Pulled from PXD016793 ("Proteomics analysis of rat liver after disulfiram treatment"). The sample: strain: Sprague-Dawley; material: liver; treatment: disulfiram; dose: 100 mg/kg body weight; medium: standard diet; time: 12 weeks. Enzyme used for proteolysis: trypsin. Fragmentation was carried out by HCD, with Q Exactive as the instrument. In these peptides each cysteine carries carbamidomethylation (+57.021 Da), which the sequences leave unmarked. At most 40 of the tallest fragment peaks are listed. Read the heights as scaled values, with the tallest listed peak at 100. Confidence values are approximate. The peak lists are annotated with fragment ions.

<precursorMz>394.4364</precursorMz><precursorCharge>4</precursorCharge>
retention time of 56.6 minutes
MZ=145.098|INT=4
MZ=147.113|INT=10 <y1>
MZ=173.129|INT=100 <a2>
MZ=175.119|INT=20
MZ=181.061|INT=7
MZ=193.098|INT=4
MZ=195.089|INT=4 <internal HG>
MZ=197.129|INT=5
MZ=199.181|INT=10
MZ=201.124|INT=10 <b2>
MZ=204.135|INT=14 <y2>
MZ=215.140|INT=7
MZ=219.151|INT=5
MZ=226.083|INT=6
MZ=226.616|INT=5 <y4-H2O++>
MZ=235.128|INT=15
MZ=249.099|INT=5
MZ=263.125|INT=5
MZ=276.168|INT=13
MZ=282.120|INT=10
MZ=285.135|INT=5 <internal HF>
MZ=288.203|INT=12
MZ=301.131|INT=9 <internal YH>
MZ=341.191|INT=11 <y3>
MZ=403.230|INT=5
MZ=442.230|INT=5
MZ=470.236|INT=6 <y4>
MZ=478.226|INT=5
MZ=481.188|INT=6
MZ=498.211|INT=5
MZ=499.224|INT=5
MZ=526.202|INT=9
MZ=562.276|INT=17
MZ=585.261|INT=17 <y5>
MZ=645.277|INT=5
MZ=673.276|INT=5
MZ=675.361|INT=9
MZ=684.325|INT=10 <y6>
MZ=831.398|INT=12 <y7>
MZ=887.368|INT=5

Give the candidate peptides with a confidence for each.
* SLENYHFVDEHGK - almost certain

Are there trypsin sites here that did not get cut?
No site was missed.